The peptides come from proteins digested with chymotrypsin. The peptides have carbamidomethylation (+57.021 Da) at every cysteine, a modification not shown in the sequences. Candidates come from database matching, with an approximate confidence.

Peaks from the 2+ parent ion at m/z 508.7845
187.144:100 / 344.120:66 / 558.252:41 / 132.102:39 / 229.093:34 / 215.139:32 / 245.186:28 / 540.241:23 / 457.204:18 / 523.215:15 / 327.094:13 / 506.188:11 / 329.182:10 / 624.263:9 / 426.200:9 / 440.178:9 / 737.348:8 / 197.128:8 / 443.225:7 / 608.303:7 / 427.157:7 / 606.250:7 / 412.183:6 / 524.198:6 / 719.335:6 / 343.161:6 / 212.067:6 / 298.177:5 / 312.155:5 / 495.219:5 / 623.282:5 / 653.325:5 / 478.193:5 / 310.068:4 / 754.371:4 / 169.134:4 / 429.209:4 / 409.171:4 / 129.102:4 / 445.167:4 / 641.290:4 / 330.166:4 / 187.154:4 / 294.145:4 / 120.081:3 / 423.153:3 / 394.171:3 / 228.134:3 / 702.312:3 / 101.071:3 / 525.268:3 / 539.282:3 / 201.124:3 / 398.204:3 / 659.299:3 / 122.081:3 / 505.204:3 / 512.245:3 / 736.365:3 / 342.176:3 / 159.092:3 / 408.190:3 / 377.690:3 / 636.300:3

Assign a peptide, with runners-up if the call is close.
TINNDITLL - 0.99

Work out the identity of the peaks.
132.102 = y1, 245.186 = y2, 215.139 = b2, 329.182 = b3, 443.225 = b4, 558.252 = b5, 197.128 = b2-H2O, 312.155 = b3-NH3, 426.200 = b4-NH3, 540.241 = b5-H2O, 653.325 = b6-H2O, 754.371 = b7-H2O, 187.144 = a2, 228.134 = int. IN, 229.093 = int. NN, 330.166 = int. DIT, 342.176 = int. INN, 343.161 = int. NDI, 344.120 = int. NND, 457.204 = int. INND

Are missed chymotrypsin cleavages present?
Cleavage was missed after L8, for a total of 1.

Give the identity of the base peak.
The ion at m/z 187.144 is a2, corresponding to the first 2 residues (TI), charge 1+, minus CO.

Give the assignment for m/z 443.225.
m/z 443.225 is identified as b4, representing the first 4 residues (TINN), charge 1+.